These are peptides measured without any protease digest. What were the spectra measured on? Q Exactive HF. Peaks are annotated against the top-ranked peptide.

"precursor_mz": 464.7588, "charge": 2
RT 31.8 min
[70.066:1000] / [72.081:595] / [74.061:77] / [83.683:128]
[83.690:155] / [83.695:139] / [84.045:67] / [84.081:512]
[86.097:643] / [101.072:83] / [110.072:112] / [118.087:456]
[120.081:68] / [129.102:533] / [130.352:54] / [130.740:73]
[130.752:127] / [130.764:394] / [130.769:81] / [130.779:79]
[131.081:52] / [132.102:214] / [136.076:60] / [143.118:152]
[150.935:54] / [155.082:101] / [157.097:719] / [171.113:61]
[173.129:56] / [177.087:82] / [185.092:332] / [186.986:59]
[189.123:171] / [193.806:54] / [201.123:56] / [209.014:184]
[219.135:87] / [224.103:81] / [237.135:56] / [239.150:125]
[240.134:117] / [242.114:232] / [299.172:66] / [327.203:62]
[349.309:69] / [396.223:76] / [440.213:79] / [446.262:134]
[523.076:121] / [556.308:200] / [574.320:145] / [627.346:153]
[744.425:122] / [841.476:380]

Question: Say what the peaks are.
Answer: 118.09: y1 +V, 189.12: y2 +A, 446.26: y4 +KE, 574.32: y5 +Q, 744.43: y7 +GL, 841.48: y8 +P, 185.09: b2 +SP, 242.11: b3 +G, 171.11: y2-H2O, 556.31: y5-H2O, 224.10: b3-H2O, 157.10: a2, 155.08: internal PG, 299.17: internal GLQ, 396.22: internal PGLQ, 70.07: imm(P), 72.08: imm(V), 84.05: imm(E-H2O), 84.08: imm(K-NH3), 86.10: imm(L/I), 101.07: imm(Q)

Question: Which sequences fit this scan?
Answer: SPGLQKEAV
Posterior probability: 0.99

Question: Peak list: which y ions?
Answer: y1, y2, y4, y5, y7 and y8.